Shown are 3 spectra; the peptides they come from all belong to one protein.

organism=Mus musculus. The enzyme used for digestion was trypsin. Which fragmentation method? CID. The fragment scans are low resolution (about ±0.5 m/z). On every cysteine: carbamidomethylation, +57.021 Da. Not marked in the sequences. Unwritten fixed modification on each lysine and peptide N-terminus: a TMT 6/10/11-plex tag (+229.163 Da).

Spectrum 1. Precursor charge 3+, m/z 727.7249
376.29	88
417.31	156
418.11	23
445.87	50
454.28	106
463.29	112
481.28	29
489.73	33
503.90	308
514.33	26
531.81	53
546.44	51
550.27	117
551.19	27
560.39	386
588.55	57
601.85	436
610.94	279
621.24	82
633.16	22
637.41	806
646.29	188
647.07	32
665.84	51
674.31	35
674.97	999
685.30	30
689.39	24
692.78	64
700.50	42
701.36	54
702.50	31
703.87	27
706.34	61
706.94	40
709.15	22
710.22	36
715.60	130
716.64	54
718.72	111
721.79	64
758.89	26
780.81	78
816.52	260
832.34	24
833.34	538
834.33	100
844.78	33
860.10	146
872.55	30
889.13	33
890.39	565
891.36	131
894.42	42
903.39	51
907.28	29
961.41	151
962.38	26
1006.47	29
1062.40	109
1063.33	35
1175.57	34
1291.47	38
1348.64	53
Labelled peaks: 376.29: y1 +K, 463.29: y2 +S, 550.27: y3 +S, 621.24: y4 +A, 833.34: y6 +PD, 417.31: y6²⁺, 890.39: y7 +G, 961.41: y8 +A, 481.28: y8²⁺, 1062.40: y9 +T, 531.81: y9²⁺, 1175.57: y10 +I, 907.28: b5, 454.28: b5²⁺, 1006.47: b6 +V, 503.90: b6²⁺, 560.39: b7²⁺ +I, 610.94: b8²⁺ +T, 1291.47: b9 +A, 646.29: b9²⁺, 1348.64: b10 +G, 674.97: b10²⁺, 780.81: b12²⁺ +PD, 816.52: b13²⁺ +A, 860.10: b14²⁺ +S, 903.39: b15²⁺ +S, 601.85: b8-H2O²⁺, 637.41: b9-H2O²⁺, 551.19: y3 M+1, 834.33: y6 M+1, 891.36: y7 M+1, 962.38: y8 M+1, 1063.33: y9 M+1
Top candidate: YTFHEVITAGPDASSK (99%)

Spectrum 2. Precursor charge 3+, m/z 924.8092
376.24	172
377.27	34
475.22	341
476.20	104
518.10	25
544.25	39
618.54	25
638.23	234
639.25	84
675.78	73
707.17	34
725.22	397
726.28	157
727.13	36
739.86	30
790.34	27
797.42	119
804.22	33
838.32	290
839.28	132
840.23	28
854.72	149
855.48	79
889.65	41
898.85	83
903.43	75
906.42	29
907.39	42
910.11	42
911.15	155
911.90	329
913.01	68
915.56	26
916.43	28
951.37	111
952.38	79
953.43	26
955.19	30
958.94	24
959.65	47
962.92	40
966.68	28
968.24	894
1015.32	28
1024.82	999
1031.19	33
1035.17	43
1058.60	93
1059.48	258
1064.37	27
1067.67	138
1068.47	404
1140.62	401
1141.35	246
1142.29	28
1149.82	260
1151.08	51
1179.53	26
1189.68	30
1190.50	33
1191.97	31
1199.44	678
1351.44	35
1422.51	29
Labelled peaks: 376.24: y1 +K, 475.22: y2 +V, 638.23: y3 +Y, 725.22: y4 +S, 838.32: y5 +L, 951.37: y6 +L, 1179.53: y8 +DL, 1422.51: y11 +AGD, 518.10: b7²⁺, 675.78: b10²⁺ +AED, 739.86: b12²⁺ +AG, 797.42: b13²⁺ +D, 854.72: b14²⁺ +D, 911.90: b15²⁺ +L, 968.24: b16²⁺ +L, 1024.82: b17²⁺ +L, 1068.47: b18²⁺ +S, 1149.82: b19²⁺ +Y, 1199.44: b20²⁺ +V, 1015.32: b17-H2O²⁺, 1140.62: b19-H2O²⁺, 1059.48: b18-NH3²⁺ or b18-H2O²⁺, 377.27: y1 M+1, 476.20: y2 M+1, 639.25: y3 M+1, 726.28: y4 M+1, 839.28: y5 M+1, 952.38: y6 M+1
Top candidate: FFHTGTDAEDAGDDLLLSYVK (99%)

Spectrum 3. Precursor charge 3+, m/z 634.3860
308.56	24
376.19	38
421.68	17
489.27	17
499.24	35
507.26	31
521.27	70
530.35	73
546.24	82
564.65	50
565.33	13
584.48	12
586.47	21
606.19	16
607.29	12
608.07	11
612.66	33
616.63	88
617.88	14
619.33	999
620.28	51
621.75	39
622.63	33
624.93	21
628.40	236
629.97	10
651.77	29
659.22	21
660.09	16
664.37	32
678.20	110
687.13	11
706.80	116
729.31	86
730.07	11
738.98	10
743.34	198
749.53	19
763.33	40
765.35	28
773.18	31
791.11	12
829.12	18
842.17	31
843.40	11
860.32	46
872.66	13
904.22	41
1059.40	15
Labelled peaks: 376.19: y1 +K, 546.24: y3 +GL, 659.22: y4 +L, 860.32: y6 +SN, 499.24: y7²⁺ +H, 904.22: b6, 521.27: b7²⁺ +H, 564.65: b8²⁺ +S, 621.75: b9²⁺ +N, 678.20: b10²⁺ +L, 706.80: b11²⁺ +G, 612.66: b9-H2O²⁺, 628.40: p-H2O³⁺
Top candidate: GFPLFLHSNLGLK (99%)

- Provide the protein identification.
  Bifunctional heparan sulfate N-deacetylase/N-sulfotransferase 1 (Ndst1, Q3UHN9).

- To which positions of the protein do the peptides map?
  GFPLFLHSNLGLK (184-196), FFHTGTDAEDAGDDLLLSYVK (362-382), YTFHEVITAGPDASSK (728-743).

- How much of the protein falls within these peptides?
  Out of 882 residues, 50; that is 6%.